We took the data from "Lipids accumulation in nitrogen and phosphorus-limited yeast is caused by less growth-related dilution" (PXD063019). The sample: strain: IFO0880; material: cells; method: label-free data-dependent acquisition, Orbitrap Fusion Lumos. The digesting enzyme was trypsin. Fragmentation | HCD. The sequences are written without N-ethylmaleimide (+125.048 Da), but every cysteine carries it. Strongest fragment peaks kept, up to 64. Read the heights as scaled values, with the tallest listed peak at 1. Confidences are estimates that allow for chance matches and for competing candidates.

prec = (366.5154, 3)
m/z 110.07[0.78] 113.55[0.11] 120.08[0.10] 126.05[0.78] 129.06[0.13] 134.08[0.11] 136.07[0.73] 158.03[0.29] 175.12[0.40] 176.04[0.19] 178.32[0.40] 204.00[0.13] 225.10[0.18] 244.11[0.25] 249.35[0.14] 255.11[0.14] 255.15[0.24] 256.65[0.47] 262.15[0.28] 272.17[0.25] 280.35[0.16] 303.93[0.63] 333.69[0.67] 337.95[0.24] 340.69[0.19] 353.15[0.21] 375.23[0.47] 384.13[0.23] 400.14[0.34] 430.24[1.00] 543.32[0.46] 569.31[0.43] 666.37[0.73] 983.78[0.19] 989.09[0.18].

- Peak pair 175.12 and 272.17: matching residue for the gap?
  The peaks are 97.05 apart, matching proline (P) with residue mass 97.05.

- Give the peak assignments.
  110.07 imm. H | 175.12 y1 | 255.15 y2-NH3 | 272.17 y2 | 340.69 y6²⁺ | 400.14 b4-H2O | 430.24 y4 | 543.32 y5

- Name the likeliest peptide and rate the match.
  QSSDHISAPR (near certain, 99%)

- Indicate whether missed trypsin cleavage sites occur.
  The peptide contains none.